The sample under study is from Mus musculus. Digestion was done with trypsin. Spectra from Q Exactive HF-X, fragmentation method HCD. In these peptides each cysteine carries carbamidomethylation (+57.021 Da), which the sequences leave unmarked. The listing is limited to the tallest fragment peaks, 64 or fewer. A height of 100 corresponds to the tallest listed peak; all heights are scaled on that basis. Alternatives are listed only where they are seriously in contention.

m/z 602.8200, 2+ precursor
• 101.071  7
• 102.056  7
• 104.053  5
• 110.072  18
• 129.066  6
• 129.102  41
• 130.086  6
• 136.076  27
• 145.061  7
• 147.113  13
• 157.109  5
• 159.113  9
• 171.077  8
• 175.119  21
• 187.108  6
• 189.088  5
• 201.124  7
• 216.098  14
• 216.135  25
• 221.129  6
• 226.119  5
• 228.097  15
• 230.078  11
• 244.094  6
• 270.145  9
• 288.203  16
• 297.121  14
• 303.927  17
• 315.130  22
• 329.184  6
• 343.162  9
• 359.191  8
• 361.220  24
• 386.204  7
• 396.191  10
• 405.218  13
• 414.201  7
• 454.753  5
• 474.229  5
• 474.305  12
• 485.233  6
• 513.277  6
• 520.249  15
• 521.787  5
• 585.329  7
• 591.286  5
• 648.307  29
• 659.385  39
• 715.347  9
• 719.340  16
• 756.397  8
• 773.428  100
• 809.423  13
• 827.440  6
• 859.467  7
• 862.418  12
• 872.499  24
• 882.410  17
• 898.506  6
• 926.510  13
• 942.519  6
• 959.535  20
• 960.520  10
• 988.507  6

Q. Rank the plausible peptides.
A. GSTSVNGQISVR
Probability: 99%

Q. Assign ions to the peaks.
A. {"101.07": "Q immonium", "145.06": "b2", "157.11": "y1-H2O", "175.12": "y1", "228.10": "b3-H2O", "315.13": "b4-H2O", "329.18": "int. QIS", "361.22": "y3", "386.20": "int. GQIS", "414.20": "b5-H2O", "474.31": "y4", "521.79": "y10-H2O^2", "659.39": "y6", "756.40": "y7-NH3", "773.43": "y7", "872.50": "y8", "959.54": "y9"}

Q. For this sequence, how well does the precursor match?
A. Error in ppm: +3.9 (calculated m/z 602.8177).